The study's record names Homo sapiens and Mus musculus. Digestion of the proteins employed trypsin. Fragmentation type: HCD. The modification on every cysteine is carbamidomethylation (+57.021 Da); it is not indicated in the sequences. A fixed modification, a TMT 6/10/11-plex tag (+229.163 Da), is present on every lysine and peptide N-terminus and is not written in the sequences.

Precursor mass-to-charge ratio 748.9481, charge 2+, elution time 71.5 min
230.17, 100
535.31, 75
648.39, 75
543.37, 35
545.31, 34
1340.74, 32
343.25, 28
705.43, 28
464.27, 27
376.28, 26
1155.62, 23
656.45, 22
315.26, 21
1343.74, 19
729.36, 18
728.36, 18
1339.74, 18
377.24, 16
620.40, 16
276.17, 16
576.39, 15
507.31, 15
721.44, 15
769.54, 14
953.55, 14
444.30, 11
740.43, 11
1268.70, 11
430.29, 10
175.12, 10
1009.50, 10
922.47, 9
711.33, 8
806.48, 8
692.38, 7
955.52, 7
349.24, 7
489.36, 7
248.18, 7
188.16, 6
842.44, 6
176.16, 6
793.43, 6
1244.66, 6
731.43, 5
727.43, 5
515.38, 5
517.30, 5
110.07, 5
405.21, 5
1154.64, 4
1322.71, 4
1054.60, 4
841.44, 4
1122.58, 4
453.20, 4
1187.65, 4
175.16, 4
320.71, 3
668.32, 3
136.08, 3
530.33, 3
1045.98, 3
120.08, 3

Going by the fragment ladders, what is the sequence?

Neutral mass 1495.882 Da (precursor m/z 748.9481, 2+).

The y ions, taken from the C-terminus, build up from water plus a proton (19.018):
y1 175.12: +156.10 = R
y2 276.17: +101.05 = T
y3 405.21: +129.04 = E
y? 728.36: +323.15 = maybe H + W; order not shown
y? 841.44: +113.08 = L/I
y? 1154.64: +313.20 = a gap that this step does not resolve
Between the last y ion and the whole peptide (MH+): 342.25 = L/I with the terminal +229.16

Stepping through the b ions from the N-terminus, beginning from a proton (1.007):
b1 343.25: +342.24 = L/I with the terminal +229.16
b2 444.30: +101.05 = T
b3 543.37: +99.07 = V
b4 656.45: +113.08 = L/I
b5 769.54: +113.09 = L/I

Combined: LTVLL[323.15 Da]ETR. These steps give only the mass of each gap. L stands for leucine or isoleucine, which have the same mass.

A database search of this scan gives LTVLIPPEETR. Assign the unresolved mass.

- PPE: calculated 323.148, observed 323.15
The whole peptide comes to 1495.881 Da, against 1495.882 measured.

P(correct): 99%
Explained peaks: 175.12 -> y1, 230.17 -> intact tag, 276.17 -> y2, 315.26 -> a1, 343.25 -> b1, 405.21 -> y3, 444.30 -> b2, 453.20 -> internal-PPEE, 515.38 -> a3, 543.37 -> b3, 656.45 -> b4, 711.33 -> y6-NH3, 728.36 -> y6, 740.43 -> prec-NH3(2+), 769.54 -> b5, 841.44 -> y7, 1154.64 -> y10